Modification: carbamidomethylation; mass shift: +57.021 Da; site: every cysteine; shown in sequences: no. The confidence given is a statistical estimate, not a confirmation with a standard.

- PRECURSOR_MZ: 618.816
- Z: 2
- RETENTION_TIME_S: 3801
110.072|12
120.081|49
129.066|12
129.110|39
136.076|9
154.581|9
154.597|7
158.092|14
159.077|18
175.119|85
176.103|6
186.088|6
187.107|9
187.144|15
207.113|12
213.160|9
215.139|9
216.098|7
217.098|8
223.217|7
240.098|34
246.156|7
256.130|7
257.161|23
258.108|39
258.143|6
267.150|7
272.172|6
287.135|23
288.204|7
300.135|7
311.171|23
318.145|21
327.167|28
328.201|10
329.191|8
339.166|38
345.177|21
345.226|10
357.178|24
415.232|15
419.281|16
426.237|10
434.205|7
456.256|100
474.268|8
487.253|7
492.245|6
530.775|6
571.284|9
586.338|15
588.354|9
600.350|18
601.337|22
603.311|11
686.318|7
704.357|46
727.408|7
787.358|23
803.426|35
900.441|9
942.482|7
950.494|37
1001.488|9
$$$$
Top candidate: TGQFVTEEVAR, probability 0.99
Monoisotopic mass: 1235.6146 Da
Explained intensity: 42%
Bond coverage: 9 of 10
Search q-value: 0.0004
Protein's organism: Homo sapiens
Neutral mass: 1235.617 Da
Peptide ends: one end was not made by the enzyme
Ions assigned: 120.081 -> immonium F; 158.092 -> y1-NH3; 159.077 -> b2; 175.119 -> y1; 186.088 -> GQ internal; 246.156 -> y2; 287.135 -> b3; 328.201 -> y3-NH3; 345.226 -> y3; 434.205 -> b4; 456.256 -> y4-H2O; 474.268 -> y4; 530.775 -> y9-H2O²⁺; 603.311 -> y5; 704.357 -> y6; 803.426 -> y7; 950.494 -> y8

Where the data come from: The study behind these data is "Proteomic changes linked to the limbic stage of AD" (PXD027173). Organism: Homo sapiens. Proteins were subjected to digestion with trypsin. The fragmentation method was HCD, and the measurements were made on Q Exactive HF.